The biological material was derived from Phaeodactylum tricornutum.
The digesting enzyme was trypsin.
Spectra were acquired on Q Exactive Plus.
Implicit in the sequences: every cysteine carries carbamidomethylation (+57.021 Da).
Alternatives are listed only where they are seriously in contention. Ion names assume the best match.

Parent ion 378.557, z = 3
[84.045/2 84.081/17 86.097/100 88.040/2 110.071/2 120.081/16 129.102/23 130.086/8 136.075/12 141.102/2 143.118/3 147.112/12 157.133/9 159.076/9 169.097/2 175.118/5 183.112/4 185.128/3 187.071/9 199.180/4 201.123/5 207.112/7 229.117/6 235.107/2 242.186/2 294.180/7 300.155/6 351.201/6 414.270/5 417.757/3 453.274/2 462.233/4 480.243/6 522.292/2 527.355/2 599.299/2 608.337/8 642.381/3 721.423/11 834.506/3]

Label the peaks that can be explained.
y1: 147.112
y2: 294.180
y3: 351.201
y4: 480.243
y5: 608.337
y6: 721.423
y7: 834.506
y7++: 417.757
y8++: 453.274
b2: 229.117
b3: 300.155
y1-H2O: 129.102
y1-NH3: 130.086
y4-H2O: 462.233
a2: 201.123
AL-CO internal: 157.133
DA-CO internal: 159.076
AL internal: 185.128
DA internal: 187.071
LK internal: 242.186
imm. E-H2O: 84.045
imm. K-NH3: 84.081
imm. L/I: 86.097
imm. D: 88.040
imm. F: 120.081

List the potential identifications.
LDALLKEGFK - very strong

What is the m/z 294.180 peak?
m/z 294.180 corresponds to y2, i.e. the last 2 residues (FK), charge 1+.

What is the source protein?
UDP-Glucose-Pyrophosphorylase/Phosphoglucomutase (UGP/PGM, B7GE51), residues 194 to 203.

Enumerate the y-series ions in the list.
y1, y2, y3, y4, y5, y6, y7 and y8.